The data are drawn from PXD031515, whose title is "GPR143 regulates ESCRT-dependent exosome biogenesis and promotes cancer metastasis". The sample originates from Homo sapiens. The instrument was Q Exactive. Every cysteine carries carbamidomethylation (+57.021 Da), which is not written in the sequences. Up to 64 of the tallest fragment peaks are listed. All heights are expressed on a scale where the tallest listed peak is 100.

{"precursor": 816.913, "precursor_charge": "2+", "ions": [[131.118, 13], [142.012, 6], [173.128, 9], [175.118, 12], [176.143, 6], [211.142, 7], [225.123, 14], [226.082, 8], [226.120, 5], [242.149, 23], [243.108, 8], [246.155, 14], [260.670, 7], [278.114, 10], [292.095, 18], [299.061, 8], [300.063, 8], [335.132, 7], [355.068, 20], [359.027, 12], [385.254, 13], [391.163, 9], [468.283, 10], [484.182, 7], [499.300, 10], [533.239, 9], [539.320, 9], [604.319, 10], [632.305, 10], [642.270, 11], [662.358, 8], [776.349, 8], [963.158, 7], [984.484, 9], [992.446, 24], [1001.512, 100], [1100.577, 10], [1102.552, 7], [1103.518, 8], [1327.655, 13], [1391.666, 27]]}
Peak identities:
mz,ion
175.118,y1
211.142,internal-PL
225.123,b2-NH3
242.149,b2
243.108,internal-NQ
278.114,internal-YN
292.095,internal-SGM(ox)
385.254,y3
391.163,internal-SGM(ox)V
499.300,y4
533.239,b5
604.319,a6
632.305,b6
662.358,y5
984.484,y8-NH3
1001.512,y8
1100.577,y9
1327.655,y12-CH4SO
1391.666,y12
Peptide: LQSGM(ox)VPNQYNPLR
Posterior probability: 99%
Mods: oxidation on M5
Chemical formula: C70H113N21O22S
Calculated monoisotopic mass: 1631.8090 Da
Organism: Homo sapiens